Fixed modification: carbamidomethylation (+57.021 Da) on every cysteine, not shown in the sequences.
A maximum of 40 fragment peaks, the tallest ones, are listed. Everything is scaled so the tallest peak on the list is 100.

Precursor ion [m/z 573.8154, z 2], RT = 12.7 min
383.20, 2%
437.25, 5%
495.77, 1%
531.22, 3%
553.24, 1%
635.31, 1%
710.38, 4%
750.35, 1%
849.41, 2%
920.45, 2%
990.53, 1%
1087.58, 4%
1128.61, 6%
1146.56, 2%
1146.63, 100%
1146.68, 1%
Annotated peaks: 383.20 = b3+ | 437.25 = y3+ | 495.77 = y8++ | 710.38 = b6+ | 990.53 = y8+ | 1146.63 = parent+
Candidate: RPEVIDYVR - fairly high, 90%
Mass error: -2.7 ppm
Cleavages seen: 3 of 8
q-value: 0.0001
From protein: DNA polymerase III subunit alpha (Amuc_0374, B2UNA1)

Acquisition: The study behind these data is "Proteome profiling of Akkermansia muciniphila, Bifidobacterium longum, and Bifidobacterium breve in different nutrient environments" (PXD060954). Species sampled: Akkermansia muciniphila ATCC BAA-835. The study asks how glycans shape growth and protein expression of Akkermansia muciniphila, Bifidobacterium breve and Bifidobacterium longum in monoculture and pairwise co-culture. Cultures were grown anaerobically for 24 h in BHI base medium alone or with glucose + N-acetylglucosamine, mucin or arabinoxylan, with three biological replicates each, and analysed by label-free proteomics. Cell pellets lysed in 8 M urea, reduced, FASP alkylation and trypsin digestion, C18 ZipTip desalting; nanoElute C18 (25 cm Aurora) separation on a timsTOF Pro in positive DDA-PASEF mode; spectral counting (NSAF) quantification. The peptides come from proteins digested with trypsin. The instrument in this experiment was timsTOF Pro.